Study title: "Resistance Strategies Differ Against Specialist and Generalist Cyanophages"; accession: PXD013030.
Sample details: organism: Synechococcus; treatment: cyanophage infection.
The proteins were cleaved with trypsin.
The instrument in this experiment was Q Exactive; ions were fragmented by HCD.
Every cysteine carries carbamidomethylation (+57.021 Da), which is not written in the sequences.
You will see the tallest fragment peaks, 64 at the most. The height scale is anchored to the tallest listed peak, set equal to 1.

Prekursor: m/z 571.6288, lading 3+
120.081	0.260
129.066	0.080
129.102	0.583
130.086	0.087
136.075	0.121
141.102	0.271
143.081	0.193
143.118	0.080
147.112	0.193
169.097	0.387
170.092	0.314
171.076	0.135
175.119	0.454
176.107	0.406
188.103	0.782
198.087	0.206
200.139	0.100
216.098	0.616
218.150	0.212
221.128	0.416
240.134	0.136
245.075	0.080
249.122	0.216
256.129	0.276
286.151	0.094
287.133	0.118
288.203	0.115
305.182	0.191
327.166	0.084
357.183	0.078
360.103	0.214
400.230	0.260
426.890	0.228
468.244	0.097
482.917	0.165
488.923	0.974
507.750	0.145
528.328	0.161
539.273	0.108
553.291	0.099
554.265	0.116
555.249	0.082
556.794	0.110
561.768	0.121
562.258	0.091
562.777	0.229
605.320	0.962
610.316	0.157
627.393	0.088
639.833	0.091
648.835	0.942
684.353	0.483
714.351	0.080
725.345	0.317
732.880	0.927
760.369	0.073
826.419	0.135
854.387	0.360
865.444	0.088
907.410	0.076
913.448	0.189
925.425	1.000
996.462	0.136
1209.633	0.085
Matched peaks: 175.119 (y(1) +R) | 400.230 (y(3) +PQ) | 528.328 (y(4) +K) | 627.393 (y(5) +V) | 556.794 (y(10)(2+)) | 1209.633 (y(11) +P) | 605.320 (y(11)(2+)) | 648.835 (y(12)(2+) +S) | 684.353 (y(13)(2+) +A) | 732.880 (y(14)(2+) +P) | 488.923 (y(14)(3+)) | 249.122 (b(2) +FT) | 286.151 (y(2)-NH3) | 639.833 (y(12)-H2O(2+)) | 221.128 (a(2)) | 256.129 (int(PAS)) | 120.081 (F immonium)
Top candidate: FTPASPSSSSHVKPQR (99%)
Modified residues: none | Calculated mass: 1711.8642 Da | Cleavages seen: 9 of 15 | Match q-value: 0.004 | Observed mass: 1711.865 Da